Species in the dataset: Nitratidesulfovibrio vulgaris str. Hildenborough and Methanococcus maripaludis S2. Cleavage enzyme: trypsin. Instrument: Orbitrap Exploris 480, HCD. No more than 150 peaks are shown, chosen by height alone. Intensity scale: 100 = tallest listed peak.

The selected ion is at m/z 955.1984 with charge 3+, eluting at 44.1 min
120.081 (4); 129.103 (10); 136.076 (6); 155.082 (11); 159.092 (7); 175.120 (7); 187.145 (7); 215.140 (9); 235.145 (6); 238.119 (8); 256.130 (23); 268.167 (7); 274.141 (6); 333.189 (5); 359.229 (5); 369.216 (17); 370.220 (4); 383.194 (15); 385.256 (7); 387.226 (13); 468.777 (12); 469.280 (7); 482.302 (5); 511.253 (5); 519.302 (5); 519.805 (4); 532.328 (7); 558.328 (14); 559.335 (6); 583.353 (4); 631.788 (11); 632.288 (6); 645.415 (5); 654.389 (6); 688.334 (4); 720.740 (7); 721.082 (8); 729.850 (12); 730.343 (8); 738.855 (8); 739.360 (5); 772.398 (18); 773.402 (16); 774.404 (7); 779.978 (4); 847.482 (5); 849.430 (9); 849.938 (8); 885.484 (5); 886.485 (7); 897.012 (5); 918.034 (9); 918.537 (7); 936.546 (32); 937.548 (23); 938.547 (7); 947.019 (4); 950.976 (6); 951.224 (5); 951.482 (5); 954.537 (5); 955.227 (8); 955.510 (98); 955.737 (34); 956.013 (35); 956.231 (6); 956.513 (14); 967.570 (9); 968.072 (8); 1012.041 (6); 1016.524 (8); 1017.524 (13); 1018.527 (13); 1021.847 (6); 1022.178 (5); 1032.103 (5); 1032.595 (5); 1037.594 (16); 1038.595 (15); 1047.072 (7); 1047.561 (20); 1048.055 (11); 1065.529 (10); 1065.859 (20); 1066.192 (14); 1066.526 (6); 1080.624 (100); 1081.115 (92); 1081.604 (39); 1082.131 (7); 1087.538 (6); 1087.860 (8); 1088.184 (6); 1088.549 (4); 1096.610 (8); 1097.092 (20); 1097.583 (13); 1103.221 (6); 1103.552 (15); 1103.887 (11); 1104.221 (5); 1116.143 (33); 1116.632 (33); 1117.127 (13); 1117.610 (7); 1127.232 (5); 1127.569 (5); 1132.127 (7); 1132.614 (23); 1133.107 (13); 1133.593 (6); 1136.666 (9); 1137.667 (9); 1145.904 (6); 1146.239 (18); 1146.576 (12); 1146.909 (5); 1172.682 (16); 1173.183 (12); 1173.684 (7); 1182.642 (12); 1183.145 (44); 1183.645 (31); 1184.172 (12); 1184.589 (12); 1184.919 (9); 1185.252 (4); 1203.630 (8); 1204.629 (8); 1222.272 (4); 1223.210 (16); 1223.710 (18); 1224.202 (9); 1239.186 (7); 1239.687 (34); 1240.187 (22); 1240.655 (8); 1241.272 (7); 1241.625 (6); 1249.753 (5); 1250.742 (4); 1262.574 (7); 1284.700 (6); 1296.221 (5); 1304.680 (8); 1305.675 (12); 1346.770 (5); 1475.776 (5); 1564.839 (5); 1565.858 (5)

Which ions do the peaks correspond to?
- 175.120: y1+ +R
- 385.256: y3+ +PL
- 532.328: y4+ +F
- 645.415: y5+ +I
- 936.546: y8+ +PGH
- 468.777: y8++
- 1037.594: y9+ +T
- 519.302: y9++
- 1136.666: y10+ +V
- 1249.753: y11+ +I
- 1564.839: y14+ +AED
- 1047.072: y19++
- 1096.610: y20++ +V
- 1132.127: y21++ +A
- 1182.642: y22++ +T
- 1239.186: y23++ +L
- 274.141: b3+ +ATT
- 387.226: b4+ +I
- 1346.770: y12-H2O+
- 155.082: b2-H2O+
- 256.130: b3-H2O+
- 369.216: b4-H2O+
- 482.302: b5-H2O+
- 583.353: b6-H2O+
- 654.389: b7-H2O+
- 359.229: a4+
- 120.081: imm F
- 370.220: b4-H2O+ isotope
- 469.280: y8++ isotope
- 519.805: y9++ isotope
- 937.548: y8+ isotope
- 938.547: y8+ 2nd isotope
- 1038.595: y9+ isotope
- 1137.667: y10+ isotope

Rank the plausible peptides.
1. ATTILTAVADDVKAEDIVTPGHIFPLR - very high
Probably mixed in: FTWGLTSVMLPAGVDGTR [z=2] - y3+ 333.189, y8+ 772.398, y9+ 885.484, y10+ 1016.524, b12+ 1304.680